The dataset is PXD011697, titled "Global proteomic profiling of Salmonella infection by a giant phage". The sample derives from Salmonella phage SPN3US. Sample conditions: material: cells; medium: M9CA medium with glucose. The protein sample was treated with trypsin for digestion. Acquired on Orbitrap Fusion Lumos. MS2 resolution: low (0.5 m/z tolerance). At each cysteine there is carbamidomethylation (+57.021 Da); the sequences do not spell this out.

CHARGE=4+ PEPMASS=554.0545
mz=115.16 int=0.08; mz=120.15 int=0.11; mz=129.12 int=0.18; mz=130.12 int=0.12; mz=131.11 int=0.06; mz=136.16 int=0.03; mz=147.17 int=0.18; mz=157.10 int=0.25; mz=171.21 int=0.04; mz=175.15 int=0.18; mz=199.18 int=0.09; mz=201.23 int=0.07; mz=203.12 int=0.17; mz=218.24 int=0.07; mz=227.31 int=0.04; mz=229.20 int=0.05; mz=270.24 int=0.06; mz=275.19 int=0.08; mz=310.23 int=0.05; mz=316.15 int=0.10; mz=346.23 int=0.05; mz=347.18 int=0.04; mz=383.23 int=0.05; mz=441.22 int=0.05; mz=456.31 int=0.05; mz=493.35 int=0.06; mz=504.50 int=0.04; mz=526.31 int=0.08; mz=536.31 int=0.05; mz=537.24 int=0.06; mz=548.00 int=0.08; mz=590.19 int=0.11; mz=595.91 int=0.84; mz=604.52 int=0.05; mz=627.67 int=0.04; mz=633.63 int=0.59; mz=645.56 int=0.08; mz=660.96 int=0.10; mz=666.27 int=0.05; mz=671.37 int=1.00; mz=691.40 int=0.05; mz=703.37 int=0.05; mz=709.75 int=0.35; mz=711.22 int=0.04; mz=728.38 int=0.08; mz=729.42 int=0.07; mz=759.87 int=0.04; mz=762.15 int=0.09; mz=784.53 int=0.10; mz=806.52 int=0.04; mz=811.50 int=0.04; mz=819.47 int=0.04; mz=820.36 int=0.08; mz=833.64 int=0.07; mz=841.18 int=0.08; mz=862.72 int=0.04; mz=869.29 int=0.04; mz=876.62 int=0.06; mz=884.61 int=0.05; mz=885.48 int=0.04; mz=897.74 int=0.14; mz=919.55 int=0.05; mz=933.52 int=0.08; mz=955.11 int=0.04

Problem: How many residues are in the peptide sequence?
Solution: Length: 20 residues.

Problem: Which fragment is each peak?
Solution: 147.17 = y1 +K, 218.24 = y2 +A, 275.19 = y3 +G, 346.23 = y4 +A, 493.35 = y5 +F, 691.40 = y7 +VV, 806.52 = y8 +D, 595.91 = y16 3+, 633.63 = y17 3+ +L, 671.37 = y18 3+ +L, 203.12 = b2 +SD, 316.15 = b3 +L, 526.31 = b5 +LP, 762.15 = b13 2+, 811.50 = b14 2+ +V, 129.12 = y1-H2O, 175.15 = a2, 709.75 = y13 2+ or y19 3+, 120.15 = immonium F

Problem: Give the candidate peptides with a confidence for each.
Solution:
- SDLLPLREERPTDVVFAGAK [near certain, 99%]